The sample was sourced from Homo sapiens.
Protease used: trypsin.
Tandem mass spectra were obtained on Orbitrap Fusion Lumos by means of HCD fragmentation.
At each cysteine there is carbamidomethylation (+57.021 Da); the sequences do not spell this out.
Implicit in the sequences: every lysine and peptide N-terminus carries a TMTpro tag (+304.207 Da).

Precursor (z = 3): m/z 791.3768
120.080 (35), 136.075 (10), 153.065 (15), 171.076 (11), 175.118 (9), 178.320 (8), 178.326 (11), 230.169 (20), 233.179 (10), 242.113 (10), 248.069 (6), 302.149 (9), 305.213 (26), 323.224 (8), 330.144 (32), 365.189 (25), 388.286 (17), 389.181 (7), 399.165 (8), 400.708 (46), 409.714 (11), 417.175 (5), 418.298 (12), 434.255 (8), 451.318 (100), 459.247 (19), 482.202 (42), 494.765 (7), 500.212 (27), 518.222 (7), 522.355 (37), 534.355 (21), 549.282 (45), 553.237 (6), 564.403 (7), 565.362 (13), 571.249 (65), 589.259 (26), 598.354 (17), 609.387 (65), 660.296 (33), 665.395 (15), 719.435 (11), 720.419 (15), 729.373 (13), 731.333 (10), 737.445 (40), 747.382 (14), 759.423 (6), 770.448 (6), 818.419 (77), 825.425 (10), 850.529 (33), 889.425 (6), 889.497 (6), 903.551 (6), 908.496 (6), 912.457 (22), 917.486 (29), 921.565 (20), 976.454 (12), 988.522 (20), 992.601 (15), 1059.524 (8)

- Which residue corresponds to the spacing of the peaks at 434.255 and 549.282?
  A gap of 115.027 fits aspartate (D), residue mass 115.027.

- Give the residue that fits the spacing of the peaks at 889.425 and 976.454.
  The interval measures 87.029 and matches serine (S), residue mass 87.032.

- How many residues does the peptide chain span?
  Length: 15 residues.

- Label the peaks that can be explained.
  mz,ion
451.318,y1 +K
598.354,y2 +M[+15.9949]
889.425,y4 +CM
976.454,y5 +S
434.255,b1 +E
549.282,b2 +D
747.382,b4 +PT
818.419,b5 +A
917.486,b6 +V
988.522,b7 +A
534.355,y2-CH4SO
665.395,y3-CH4SO
825.425,y4-CH4SO
912.457,y5-CH4SO
1059.524,y6-CH4SO
729.373,b4-H2O
889.497,a6
120.080,imm F
305.213,whole tag

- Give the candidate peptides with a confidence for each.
  EDPTAVACTFSCMM[+15.9949]K (prob. 0.98)

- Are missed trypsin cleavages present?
  No missed cleavages.

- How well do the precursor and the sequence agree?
  The m/z calculates to 791.3799, so the error is -3.9 ppm.

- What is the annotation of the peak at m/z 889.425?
  The peak at m/z 889.425 is the ion y4, which here means the last 4 residues (CMMK), charge 1+.

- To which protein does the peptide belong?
  Coatomer subunit gamma-1 (COPG1, Q9Y678), residues 715 to 729.